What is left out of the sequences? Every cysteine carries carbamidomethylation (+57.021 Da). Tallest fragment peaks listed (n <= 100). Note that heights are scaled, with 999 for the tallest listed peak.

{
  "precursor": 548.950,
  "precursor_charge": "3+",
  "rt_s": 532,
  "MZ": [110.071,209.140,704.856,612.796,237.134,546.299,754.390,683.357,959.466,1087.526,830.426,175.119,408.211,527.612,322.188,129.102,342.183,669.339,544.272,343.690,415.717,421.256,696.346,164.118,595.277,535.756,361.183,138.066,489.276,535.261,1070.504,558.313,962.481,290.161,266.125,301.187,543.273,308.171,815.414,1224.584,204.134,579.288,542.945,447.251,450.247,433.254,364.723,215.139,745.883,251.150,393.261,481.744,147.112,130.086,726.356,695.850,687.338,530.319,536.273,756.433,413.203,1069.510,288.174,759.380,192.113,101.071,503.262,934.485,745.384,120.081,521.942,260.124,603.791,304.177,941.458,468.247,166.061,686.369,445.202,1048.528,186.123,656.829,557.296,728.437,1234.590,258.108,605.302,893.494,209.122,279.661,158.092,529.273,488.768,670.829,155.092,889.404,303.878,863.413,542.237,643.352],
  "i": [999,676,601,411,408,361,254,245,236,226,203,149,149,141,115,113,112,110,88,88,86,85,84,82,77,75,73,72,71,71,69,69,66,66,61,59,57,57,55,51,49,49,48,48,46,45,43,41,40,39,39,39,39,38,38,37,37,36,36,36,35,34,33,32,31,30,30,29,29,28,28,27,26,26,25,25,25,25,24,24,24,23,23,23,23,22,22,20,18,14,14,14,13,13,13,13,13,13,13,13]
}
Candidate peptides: {"HVALHQEFHGKGER": "99%"}
PTMs: none | Chemical formula: C72H109N25O20 | Calculated mass: 1643.8281 Da | Matched intensity: 82% | Source protein: Protein FMC1 homolog (FMC1, Q96HJ9) | Protein's organism: Homo sapiens | Neutral mass: 1643.828 Da | Residues the ladder does not order: G12-E13
Fragment matches: y1 +R at 175.119 | y3 +GE at 361.183 | y4 +K at 489.276 | y5 +G at 546.299 | y6 +H at 683.357 | y6 2+ at 342.183 | y7 +F at 830.426 | y7 2+ at 415.717 | y8 +E at 959.466 | y9 +Q at 1087.526 | y9 2+ at 544.272 | y10 +H at 1224.584 | y10 2+ at 612.796 | y11 2+ +L at 669.339 | y12 2+ +A at 704.856 | y13 2+ +V at 754.390 | y13 3+ at 503.262 | b2 +HV at 237.134 | b3 +A at 308.171 | b4 +L at 421.256 | b5 +H at 558.313 | b5 2+ at 279.661 | b6 +Q at 686.369 | b6 2+ at 343.690 | b7 +E at 815.414 | b7 2+ at 408.211 | b8 +F at 962.481 | b8 2+ at 481.744 | y1-NH3 at 158.092 | y5-NH3 at 529.273 | y8-H2O at 941.458 | y9-H2O at 1069.510 | y9-NH3 at 1070.504 | y9-H2O 2+ at 535.261 | y9-NH3 2+ at 535.756 | y10-H2O 2+ at 603.791 | y12-H2O 2+ at 695.850 | y12-NH3 2+ at 696.346 | y13-H2O 2+ at 745.384 | y13-NH3 2+ at 745.883 | b3-H2O at 290.161 | a2 at 209.140 | a4 at 393.261 | a5 at 530.319 | a8 at 934.485 | precursor-H2O 3+ at 542.945 | precursor-NH3 3+ at 543.273 | internal GK at 186.123 | internal LH at 251.150 | internal QE at 258.108 | internal HQ at 266.125 | internal ALH at 322.188 | internal ALHQ at 450.247 | internal HQEF at 542.237 | imm Q at 101.071 | imm H at 110.071 | imm F at 120.081

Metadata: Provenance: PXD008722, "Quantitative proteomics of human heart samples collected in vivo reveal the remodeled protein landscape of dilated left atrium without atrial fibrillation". The sample was prepared from Homo sapiens. Sample conditions: material: right atrium biopsy; clinical group: mitral valve regurgitation; fraction: 7. Protein cleavage by trypsin. Recorded with HCD fragmentation (instrument: Q Exactive).